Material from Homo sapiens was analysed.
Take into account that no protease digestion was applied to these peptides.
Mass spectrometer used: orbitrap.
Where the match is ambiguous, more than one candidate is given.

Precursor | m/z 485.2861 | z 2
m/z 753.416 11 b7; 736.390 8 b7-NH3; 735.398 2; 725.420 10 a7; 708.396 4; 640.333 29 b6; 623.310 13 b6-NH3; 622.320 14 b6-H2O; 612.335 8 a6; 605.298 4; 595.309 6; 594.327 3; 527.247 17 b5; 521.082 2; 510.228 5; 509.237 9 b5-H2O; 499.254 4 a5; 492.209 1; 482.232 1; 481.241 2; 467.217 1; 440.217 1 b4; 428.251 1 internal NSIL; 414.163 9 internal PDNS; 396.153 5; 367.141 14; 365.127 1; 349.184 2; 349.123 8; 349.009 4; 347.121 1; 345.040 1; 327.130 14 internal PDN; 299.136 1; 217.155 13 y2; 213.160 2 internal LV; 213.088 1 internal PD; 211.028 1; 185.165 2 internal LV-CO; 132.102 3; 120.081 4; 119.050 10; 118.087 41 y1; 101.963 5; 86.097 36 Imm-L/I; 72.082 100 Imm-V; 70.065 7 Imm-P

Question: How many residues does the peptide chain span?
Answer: The peptide has 9 residues.

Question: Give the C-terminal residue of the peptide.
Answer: It is valine (V).

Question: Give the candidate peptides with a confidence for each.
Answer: LPDNSILVV
Match confidence: firm, 99%

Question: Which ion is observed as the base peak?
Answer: That peak, m/z 72.082, is Imm-V: the immonium ion of valine.

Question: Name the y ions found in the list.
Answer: y1 and y2.

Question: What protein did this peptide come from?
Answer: 2-hydroxyacyl-CoA lyase 2 (ILVBL, A1L0T0), residues 458 to 466.